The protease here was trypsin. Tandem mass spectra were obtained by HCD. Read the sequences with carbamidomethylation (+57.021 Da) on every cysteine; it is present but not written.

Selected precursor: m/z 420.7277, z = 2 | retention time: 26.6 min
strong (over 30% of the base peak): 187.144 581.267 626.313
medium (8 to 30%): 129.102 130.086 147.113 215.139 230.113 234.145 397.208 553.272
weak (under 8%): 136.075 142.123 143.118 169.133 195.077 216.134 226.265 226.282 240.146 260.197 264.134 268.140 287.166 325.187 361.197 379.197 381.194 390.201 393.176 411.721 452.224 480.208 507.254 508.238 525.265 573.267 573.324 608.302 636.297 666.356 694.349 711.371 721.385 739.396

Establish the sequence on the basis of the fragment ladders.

A precursor at m/z 420.7277 with charge 2+ means a neutral mass of 839.441 Da.

Beginning at water plus a proton (19.018), read the y ions from the C-terminus:
y1 147.113: +128.095 = K
y2 234.145: +87.032 = S
y3 397.208: +163.063 = Y
y4 525.265: +128.057 = Q
y5 626.313: +101.048 = T
y6 739.396: +113.083 = L/I
From the last y ion up to MH+: 101.05 = T

The peptide in the match is TLTQYSK, at 839.439 Da by calculation. Note that the steps do not separate L from I.

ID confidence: firm
Peak annotations: y1-H2O 129.102 | y1-NH3 130.086 | imm. Y 136.075 | y1 147.113 | a2 187.144 | b2 215.139 | y2-H2O 216.134 | int. TQ 230.113 | y2 234.145 | y6-H2O²⁺ 361.197 | y3-H2O 379.197 | int. TQY 393.176 | y3 397.208 | prec-H2O²⁺ 411.721 | int. TQYS 480.208 | y4-H2O 507.254 | y4-NH3 508.238 | y4 525.265 | y5-H2O 608.302 | y5 626.313 | y6-H2O 721.385 | y6 739.396